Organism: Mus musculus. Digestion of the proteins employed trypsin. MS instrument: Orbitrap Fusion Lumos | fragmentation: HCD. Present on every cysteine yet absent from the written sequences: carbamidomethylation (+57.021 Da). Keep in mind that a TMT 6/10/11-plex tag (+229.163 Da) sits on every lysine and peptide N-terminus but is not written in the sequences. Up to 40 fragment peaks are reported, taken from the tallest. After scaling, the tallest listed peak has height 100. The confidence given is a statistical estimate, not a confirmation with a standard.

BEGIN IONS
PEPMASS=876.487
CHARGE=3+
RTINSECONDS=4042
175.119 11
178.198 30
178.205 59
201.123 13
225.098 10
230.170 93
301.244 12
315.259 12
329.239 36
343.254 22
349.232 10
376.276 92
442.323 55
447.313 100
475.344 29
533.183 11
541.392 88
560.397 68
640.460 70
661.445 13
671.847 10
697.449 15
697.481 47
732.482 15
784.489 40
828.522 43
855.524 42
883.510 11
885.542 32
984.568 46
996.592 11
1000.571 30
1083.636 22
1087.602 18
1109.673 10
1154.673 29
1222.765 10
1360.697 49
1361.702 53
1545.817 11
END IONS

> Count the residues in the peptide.
Length: 22 residues.

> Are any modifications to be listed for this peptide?
Yes, the following: deamidation on N8.

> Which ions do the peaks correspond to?
internal SH 225.098, cleaved tag 230.170, a1 301.244, b1 329.239, y4++ 349.232, y1 376.276, b2 442.323, y2 447.313, b3 541.392, y3 560.397, b4 640.460, b5 697.481, y5 784.489, b6 828.522, y6 855.524, b7 885.542, y7 984.568, b8 1000.571, y8 1083.636, b9 1087.602, y9 1154.673, b12 1360.697, b12 isotope 1361.702

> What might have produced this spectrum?
VLVVGMGN(deam)SGTDIAVEASHLAK (prob. 99%)

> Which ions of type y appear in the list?
y1, y2, y3, y4, y5, y6, y7, y8 and y9.

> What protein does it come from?
Flavin-containing monooxygenase 1 (Fmo1, P50285), residues 187 to 208.